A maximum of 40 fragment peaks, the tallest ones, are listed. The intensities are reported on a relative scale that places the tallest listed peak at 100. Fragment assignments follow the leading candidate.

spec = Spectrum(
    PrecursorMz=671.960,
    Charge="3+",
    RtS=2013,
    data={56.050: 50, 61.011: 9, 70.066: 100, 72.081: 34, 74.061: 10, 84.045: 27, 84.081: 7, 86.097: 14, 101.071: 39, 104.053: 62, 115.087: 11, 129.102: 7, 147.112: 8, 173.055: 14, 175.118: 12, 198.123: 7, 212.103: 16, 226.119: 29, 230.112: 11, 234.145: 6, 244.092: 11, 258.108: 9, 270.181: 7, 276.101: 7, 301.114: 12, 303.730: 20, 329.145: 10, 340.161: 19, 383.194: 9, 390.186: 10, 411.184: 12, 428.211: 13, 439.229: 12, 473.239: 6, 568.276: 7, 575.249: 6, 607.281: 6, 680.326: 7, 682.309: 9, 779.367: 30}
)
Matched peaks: y1 +R 175.118, y3 +TY 439.229, y4 +E 568.276, y5 +N 682.309, y6 +P 779.367, y6(2+) 390.186, b2 +QE 258.108, b3 +A 329.145, b4 +V 428.211, b5 +M(ox) 575.249, b4-17 411.184, a1 101.071, a2 230.112, internal GD 173.055, internal PN 212.103, internal DQ 244.092, internal QGD 301.114, immonium P 70.066, immonium V 72.081, immonium T 74.061, immonium E-18 84.045, immonium M 104.053
Candidates:
  QEAVM(ox)TQGDQMPNETYR: 0.65
  QEAVMTQGDQM(ox)PNETYR: 0.30
The site of the modification is ambiguous.
Source protein: Transcription termination/antitermination protein NusA (nusA, A0ABM9MMN9)
Residues: 160-176
Taxon: Fructobacillus tropaeoli

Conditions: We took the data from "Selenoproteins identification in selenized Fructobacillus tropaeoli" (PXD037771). The biological material was derived from Fructobacillus tropaeoli. Cleaved with trypsin. These are HCD spectra acquired on Q Exactive HF.